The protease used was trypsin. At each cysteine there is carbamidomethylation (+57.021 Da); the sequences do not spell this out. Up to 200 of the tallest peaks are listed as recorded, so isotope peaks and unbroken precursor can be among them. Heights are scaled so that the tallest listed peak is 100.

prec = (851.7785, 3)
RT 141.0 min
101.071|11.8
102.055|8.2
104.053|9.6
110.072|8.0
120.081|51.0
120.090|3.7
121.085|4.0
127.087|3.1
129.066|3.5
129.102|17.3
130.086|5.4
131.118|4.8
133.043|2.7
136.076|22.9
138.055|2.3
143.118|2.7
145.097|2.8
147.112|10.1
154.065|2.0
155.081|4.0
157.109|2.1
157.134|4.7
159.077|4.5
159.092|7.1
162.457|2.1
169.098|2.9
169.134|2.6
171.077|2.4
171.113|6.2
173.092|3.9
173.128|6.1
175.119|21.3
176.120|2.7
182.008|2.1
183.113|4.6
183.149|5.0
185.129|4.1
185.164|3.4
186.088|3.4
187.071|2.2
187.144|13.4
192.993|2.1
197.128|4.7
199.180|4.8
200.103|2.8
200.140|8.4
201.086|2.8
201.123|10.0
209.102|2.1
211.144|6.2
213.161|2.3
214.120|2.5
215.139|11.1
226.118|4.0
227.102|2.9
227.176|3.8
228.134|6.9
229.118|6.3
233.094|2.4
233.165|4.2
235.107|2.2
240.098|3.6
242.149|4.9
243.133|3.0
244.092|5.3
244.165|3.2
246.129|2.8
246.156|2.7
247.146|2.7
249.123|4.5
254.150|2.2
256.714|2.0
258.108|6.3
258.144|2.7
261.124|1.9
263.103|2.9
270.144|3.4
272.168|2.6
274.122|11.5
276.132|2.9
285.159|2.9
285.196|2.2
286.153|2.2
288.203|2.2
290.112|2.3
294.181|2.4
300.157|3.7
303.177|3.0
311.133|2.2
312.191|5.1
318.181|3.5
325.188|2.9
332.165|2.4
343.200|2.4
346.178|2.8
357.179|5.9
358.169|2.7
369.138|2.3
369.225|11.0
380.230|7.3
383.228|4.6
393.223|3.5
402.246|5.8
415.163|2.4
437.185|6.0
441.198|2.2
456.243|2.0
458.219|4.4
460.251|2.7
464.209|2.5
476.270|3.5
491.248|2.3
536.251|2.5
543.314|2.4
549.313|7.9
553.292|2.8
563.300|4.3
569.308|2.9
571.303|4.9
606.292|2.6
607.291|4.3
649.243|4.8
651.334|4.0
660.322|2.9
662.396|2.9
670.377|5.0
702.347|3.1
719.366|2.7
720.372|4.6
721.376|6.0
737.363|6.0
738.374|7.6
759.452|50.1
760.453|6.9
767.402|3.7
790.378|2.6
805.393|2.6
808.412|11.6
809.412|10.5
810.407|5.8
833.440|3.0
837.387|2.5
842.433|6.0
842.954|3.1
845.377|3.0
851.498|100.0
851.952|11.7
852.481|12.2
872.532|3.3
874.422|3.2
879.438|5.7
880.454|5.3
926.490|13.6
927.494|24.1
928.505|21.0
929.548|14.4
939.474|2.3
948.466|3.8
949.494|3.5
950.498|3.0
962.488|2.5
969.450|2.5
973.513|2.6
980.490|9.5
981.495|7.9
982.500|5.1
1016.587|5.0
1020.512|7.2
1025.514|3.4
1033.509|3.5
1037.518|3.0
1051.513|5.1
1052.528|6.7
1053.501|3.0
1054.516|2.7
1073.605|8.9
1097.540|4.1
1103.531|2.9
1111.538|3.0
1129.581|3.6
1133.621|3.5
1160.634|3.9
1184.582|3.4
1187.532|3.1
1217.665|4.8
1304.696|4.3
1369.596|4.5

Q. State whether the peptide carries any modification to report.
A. No modifications to list.

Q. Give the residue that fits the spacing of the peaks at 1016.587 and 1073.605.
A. The observed gap, 57.018, agrees with the residue mass of glycine (G), 57.021.

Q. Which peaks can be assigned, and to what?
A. 101.071 = imm. Q, 120.081 = imm. F, 121.085 = imm. F isotope, 136.076 = imm. Y, 157.109 = y1-H2O, 175.119 = y1, 176.120 = y1 isotope, 187.144 = a2, 197.128 = b2-H2O, 215.139 = b2, 258.144 = SGL internal, 286.153 = y2-NH3, 303.177 = y2, 325.188 = b3-H2O, 343.200 = b3, 357.179 = LQD internal, 380.230 = y6++, 402.246 = y3, 441.198 = b4-NH3, 456.243 = QDLV internal, 458.219 = b4, 491.248 = DLVY internal, 543.314 = a5, 549.313 = y4, 553.292 = b5-H2O, 571.303 = b5, 662.396 = y5, 670.377 = b6, 738.374 = y15-NH3++, 759.452 = y6, 760.453 = y6 isotope, 833.440 = b7, 872.532 = y7, 929.548 = y8, 948.466 = b8, 1016.587 = y9, 1073.605 = y10, 1097.540 = y21-NH3++, 1160.634 = y11, 1217.665 = y12, 1304.696 = y13

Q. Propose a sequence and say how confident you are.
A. TLQDLVYDLSTSGSGSGLPLFVQR
Conf.: near certain, 99%

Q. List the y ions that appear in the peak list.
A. y1, y2, y3, y4, y5, y6, y7, y8, y9, y10, y11, y12 and y13.

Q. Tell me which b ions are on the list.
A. b2, b3, b4, b5, b6, b7 and b8.